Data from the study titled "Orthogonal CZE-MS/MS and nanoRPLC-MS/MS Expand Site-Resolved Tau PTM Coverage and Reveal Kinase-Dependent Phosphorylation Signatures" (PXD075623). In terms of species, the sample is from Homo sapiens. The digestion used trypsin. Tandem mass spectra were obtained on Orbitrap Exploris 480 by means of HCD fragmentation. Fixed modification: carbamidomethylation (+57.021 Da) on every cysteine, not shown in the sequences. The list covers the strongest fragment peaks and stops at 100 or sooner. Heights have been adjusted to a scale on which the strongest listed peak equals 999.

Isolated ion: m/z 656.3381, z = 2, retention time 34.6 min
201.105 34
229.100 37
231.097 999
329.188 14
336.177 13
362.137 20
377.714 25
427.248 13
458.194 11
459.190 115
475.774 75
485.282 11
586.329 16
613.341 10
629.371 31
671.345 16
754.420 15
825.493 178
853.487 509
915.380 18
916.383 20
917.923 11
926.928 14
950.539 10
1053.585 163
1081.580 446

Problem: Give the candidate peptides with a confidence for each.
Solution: SRLQTAPVPMPD
Est. probability: 0.99

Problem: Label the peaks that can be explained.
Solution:
- 231.097: y2
- 362.137: y3
- 459.190: y4
- 485.282: b4
- 586.329: b5
- 329.188: b6^2+
- 754.420: b7
- 377.714: b7^2+
- 853.487: b8
- 427.248: b8^2+
- 950.539: b9
- 475.774: b9^2+
- 1081.580: b10
- 825.493: a8
- 1053.585: a10
- 201.105: int PM-CO
- 229.100: int PM